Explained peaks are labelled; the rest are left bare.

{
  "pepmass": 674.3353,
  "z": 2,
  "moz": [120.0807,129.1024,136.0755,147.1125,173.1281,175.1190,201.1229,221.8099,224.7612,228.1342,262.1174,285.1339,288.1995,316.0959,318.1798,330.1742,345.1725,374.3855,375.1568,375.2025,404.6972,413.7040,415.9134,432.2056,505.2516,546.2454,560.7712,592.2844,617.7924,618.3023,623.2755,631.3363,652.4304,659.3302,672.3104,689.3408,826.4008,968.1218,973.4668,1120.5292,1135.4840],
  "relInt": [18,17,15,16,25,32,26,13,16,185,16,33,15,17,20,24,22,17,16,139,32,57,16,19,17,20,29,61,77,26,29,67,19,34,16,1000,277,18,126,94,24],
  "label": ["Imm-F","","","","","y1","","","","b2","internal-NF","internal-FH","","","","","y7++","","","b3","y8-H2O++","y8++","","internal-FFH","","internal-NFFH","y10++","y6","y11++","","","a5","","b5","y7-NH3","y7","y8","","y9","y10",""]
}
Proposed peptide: INFFHPGATMGR
Certainty: 99%
Modifications: none
Formula: C61H90N18O15S
Calculated monoisotopic mass: 1346.6554 Da
Precursor mass error: +0.5 ppm
Bond coverage: 7 of 11
Residues the ladder does not order: G7-G11

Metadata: The study covers Spodoptera frugiperda and Trichoplusia ni. Sample details: strain: High Five; material: cells; extract: tryptic peptides, high pH reversed-phase prefractionated; method: MaxQuant Andromeda peak list, HCD FTMS. Proteolysis: trypsin. Fragment m/z values are singly charged equivalents where a charge could be assigned, and as recorded otherwise.